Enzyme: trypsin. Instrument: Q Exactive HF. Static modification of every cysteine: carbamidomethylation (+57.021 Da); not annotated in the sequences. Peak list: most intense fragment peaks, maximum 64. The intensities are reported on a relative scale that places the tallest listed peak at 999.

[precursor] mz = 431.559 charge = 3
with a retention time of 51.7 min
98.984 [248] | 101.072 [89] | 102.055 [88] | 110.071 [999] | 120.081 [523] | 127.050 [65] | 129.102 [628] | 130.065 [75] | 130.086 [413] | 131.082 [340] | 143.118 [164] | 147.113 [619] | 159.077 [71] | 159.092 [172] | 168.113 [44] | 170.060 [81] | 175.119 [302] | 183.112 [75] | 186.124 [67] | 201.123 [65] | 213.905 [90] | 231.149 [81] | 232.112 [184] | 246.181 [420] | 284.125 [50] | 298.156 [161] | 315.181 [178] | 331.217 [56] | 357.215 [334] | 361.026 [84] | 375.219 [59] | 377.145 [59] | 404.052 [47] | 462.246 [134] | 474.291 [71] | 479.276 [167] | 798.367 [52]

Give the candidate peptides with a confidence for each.
KWFQDNVEVK - 99%

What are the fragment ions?
101.072: imm Q | 102.055: imm E | 120.081: imm F | 129.102: y1-H2O+ | 130.086: y1-NH3+ | 147.113: y1+ | 159.092: imm W | 246.181: y2+ | 298.156: b2-NH3+ | 315.181: b2+ | 357.215: y3-H2O+ | 375.219: y3+ | 462.246: b3+ | 474.291: y4+

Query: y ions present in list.
y1, y2, y3 and y4.